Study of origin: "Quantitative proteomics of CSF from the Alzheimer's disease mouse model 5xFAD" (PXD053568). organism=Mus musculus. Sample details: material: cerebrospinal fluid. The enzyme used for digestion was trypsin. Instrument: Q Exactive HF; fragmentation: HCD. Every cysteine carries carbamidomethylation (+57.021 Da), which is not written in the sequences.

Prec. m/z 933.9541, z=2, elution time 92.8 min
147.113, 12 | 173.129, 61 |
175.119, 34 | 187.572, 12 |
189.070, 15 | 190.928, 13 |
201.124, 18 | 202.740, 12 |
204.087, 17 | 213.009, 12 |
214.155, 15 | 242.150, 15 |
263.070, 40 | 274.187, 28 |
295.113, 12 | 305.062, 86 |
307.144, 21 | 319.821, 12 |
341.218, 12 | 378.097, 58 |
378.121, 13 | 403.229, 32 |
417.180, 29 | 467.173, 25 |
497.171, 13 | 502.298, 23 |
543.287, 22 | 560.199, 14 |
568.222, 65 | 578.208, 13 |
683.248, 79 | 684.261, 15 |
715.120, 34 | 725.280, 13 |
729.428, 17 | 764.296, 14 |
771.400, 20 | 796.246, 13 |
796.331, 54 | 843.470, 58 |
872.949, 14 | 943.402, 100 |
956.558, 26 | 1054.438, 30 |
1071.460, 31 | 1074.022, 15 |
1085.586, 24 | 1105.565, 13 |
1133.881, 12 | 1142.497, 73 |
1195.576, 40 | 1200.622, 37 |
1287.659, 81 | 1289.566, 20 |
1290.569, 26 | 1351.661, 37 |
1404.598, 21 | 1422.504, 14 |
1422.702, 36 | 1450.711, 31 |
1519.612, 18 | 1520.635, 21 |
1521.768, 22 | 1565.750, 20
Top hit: MGLDYSDEINQVVEVR (confident)
PTMs: none
Mass error: +5.7 ppm
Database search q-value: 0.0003
Protein match: Pregnancy zone protein (Pzp, Q61838)
Protein positions: 725-740
Organism: Mus musculus
Order not shown by the fragments: M1-G2, Q11-V12
Identified fragments:
147.113, 12 unknown | 173.129, 61 unknown |
175.119, 34 y1 | 187.572, 12 unknown |
189.070, 15 b2 | 190.928, 13 unknown |
201.124, 18 unknown | 202.740, 12 unknown |
204.087, 17 unknown | 213.009, 12 unknown |
214.155, 15 unknown | 242.150, 15 unknown |
263.070, 40 unknown | 274.187, 28 y2 |
295.113, 12 unknown | 305.062, 86 unknown |
307.144, 21 unknown | 319.821, 12 unknown |
341.218, 12 unknown | 378.097, 58 unknown |
378.121, 13 unknown | 403.229, 32 y3 |
417.180, 29 b4 | 467.173, 25 unknown |
497.171, 13 unknown | 502.298, 23 y4 |
543.287, 22 unknown | 560.199, 14 unknown |
568.222, 65 unknown | 578.208, 13 unknown |
683.248, 79 unknown | 684.261, 15 unknown |
715.120, 34 unknown | 725.280, 13 unknown |
729.428, 17 y6 | 764.296, 14 b7-18 |
771.400, 20 unknown | 796.246, 13 unknown |
796.331, 54 unknown | 843.470, 58 y7 |
872.949, 14 unknown | 943.402, 100 unknown |
956.558, 26 y8 | 1054.438, 30 unknown |
1071.460, 31 unknown | 1074.022, 15 unknown |
1085.586, 24 y9 | 1105.565, 13 unknown |
1133.881, 12 unknown | 1142.497, 73 unknown |
1195.576, 40 unknown | 1200.622, 37 y10 |
1287.659, 81 y11 | 1289.566, 20 unknown |
1290.569, 26 unknown | 1351.661, 37 unknown |
1404.598, 21 unknown | 1422.504, 14 unknown |
1422.702, 36 unknown | 1450.711, 31 y12 |
1519.612, 18 unknown | 1520.635, 21 unknown |
1521.768, 22 unknown | 1565.750, 20 y13